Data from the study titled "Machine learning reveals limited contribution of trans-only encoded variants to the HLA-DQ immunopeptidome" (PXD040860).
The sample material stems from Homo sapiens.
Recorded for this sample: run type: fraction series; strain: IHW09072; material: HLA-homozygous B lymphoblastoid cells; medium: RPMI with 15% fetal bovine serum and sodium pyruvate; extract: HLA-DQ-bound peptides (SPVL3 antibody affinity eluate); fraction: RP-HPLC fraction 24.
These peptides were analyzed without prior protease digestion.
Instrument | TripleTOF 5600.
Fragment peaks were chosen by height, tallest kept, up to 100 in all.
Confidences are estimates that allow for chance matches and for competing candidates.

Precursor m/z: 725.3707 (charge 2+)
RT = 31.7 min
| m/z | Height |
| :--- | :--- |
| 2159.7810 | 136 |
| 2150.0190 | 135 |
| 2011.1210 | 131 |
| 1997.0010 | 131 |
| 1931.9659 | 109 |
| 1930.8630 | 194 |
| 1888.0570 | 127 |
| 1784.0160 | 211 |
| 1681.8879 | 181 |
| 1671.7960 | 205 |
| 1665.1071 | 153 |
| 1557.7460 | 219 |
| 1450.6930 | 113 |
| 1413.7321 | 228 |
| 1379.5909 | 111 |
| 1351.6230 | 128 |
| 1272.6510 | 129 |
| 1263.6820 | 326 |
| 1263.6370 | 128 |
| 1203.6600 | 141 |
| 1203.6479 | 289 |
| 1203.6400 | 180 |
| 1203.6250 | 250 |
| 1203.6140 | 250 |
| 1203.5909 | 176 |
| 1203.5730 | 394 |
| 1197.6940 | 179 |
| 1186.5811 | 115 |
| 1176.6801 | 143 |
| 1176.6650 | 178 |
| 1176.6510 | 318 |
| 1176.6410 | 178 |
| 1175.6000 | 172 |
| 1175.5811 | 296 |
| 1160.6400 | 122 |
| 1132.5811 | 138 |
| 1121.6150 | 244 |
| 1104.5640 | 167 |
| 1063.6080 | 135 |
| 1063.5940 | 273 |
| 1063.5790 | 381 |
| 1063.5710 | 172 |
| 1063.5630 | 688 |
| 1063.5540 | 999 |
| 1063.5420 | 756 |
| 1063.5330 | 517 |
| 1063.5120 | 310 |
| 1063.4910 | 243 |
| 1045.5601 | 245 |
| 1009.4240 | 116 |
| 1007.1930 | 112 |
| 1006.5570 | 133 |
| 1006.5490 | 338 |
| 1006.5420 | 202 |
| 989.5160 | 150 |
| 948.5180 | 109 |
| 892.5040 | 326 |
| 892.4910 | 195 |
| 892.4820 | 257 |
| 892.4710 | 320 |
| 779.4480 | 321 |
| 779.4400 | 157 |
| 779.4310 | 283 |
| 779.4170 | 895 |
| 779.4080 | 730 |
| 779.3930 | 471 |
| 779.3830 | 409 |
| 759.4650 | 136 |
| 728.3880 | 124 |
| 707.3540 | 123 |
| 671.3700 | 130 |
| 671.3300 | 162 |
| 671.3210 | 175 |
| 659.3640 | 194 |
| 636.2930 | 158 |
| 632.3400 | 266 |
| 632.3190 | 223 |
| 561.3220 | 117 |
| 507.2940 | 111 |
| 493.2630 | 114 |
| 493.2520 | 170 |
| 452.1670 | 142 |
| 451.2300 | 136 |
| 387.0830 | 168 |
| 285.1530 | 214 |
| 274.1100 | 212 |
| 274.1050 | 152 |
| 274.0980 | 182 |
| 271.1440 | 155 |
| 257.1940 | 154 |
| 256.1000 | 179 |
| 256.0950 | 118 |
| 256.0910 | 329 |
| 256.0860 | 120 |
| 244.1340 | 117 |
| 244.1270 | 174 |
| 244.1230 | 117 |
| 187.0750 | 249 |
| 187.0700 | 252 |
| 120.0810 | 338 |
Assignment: DASLGNLFARSALD
Estimated confidence: 99%
Mods: none | Formula: C62H100N18O22 | Share of listed intensity explained: 23% | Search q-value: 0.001 | Protein: Protein FAM3C (FAM3C, Q92520) | Order not fixed by the main ion series: D1-A2, A9-R10, L13-D14
Peak assignments:
immonium F	120.08
b2	187.07
b3-H2O	256.09
b3	274.11
internal LGN	285.15
y6	632.34
b7	671.33
y7	779.41
y8	892.49
y9-NH3	989.52
y9	1006.54
b10	1045.56
y10	1063.55
b11	1132.58
y11	1176.64
b12-NH3	1186.58
b12	1203.61
y12	1263.68